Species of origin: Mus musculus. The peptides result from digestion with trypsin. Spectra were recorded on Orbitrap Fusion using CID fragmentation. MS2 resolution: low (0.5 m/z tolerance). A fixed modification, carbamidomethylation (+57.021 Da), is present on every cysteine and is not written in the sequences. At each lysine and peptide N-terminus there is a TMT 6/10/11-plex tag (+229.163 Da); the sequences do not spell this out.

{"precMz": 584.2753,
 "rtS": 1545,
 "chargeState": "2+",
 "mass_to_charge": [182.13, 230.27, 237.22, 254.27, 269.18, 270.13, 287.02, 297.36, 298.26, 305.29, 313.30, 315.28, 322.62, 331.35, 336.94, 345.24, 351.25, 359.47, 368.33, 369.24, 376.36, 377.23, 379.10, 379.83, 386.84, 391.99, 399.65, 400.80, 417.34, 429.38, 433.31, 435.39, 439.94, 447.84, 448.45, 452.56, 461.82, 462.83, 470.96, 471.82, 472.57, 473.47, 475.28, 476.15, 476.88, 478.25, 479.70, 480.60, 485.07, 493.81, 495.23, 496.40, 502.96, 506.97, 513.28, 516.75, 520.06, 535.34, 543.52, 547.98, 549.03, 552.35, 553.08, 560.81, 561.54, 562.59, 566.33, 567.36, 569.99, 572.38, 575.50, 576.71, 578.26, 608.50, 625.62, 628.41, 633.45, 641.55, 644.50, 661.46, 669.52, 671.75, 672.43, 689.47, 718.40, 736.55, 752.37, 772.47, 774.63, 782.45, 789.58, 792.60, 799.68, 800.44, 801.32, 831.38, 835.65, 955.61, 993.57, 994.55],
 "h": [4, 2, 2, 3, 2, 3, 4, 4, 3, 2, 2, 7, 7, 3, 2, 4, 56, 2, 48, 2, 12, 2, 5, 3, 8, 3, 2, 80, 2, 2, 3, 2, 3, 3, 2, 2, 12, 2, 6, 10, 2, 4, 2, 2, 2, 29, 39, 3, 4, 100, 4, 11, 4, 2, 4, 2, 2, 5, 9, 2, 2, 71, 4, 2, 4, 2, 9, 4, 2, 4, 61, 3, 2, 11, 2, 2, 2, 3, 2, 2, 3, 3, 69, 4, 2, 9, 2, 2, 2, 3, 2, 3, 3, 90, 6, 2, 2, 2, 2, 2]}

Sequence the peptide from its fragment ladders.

The uncharged mass of the precursor at m/z 584.2753 (2+) is 1166.536 Da.

Take water plus a proton (19.018) as the start and read the y series from the C-terminus:
y1 182.13: +163.11 = Y
y2 368.33: +186.20 = W
y3 496.40: +128.07 = Q
y4 633.45: +137.05 = H
From the final y ion to the full peptide (MH+): 534.09 = an open gap

In the b series, reading runs from the N-terminus and begins at a proton (1.007):
b1 331.35: +330.34 = T with the terminal +229.16
b2 478.25: +146.90 = possibly F, or M(+15.99)
b3 535.34: +57.09 = G
b4 672.43: +137.09 = H
b5 800.44: +128.01 = Q
Between the last b ion and the whole peptide (MH+ - H2O): 349.09 = perhaps W + Y (order unknown)

Result: T[gap 146.90]GHQWY, incomplete where a mass is shown.

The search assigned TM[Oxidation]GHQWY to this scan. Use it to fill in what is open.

146.90 Da is M[Oxidation], whose residues add up to 147.035.
The whole peptide comes to 1166.538 Da, against 1166.536 measured.

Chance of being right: 98%
Assigned peaks: 182.13 is y1 | 368.33 is y2 | 496.40 is y3 | 633.45 is y4 | 331.35 is b1 | 478.25 is b2 | 535.34 is b3 | 672.43 is b4 | 800.44 is b5 | 400.80 is b5++ | 493.81 is b6++ | 782.45 is b5-H2O | 575.50 is precursor-H2O++ | 369.24 is y2 isotope | 801.32 is b5 isotope